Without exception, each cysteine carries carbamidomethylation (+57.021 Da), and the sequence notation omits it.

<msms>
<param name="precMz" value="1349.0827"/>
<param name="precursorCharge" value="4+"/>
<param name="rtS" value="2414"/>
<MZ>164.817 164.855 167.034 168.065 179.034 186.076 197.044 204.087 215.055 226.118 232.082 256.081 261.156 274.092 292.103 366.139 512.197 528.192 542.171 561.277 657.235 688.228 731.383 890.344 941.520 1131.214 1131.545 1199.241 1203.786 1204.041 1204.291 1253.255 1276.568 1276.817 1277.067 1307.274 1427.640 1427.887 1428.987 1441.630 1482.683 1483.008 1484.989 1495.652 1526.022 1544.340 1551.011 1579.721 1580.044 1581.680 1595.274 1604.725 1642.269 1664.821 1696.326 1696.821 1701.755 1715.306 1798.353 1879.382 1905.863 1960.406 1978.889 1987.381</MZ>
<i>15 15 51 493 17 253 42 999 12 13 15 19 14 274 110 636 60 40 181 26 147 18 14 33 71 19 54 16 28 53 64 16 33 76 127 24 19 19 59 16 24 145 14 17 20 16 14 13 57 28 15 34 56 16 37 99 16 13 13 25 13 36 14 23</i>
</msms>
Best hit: none found

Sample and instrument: Tissue samples come in paired C and N pieces from nine donors (G2–G10), possibly cancer and adjacent normal tissue. Plasma and RB samples were processed in triplicate with additional pretreatment variants (SMSC, RPR). The proteins had been digested by trypsin. Fragmented by HCD.